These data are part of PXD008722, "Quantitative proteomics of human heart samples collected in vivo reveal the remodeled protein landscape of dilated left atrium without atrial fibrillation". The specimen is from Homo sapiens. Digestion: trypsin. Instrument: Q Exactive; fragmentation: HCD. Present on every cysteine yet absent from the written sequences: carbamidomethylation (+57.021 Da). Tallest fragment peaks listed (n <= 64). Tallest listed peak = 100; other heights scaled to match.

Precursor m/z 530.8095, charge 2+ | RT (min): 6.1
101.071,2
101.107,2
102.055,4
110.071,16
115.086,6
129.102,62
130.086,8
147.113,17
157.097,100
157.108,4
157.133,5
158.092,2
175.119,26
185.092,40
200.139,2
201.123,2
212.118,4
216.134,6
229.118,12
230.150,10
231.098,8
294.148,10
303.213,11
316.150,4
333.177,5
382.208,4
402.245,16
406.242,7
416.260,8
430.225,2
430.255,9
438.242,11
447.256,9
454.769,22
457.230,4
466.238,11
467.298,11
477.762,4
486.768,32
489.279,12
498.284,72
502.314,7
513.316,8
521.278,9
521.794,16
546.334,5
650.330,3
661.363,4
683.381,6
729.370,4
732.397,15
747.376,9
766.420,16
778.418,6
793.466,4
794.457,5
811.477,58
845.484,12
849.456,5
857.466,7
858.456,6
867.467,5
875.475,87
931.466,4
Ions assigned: Imm-K = 101.11 | y1-H2O = 157.11 | y1-NH3 = 158.09 | y1 = 175.12 | b2 = 216.13 | y2 = 303.21 | y5 = 546.33 | y6 = 661.36 | y7 = 732.40 | y8 = 845.48
ID: SKIADGSVKR
Confidence: fairly confident
Elemental formula: C44H81N15O15 | Precursor error: +0.7 ppm | Explained intensity: 10% | Bond coverage: 6 of 9 | Order not fixed by the main ion series: S1-K2, G6-V8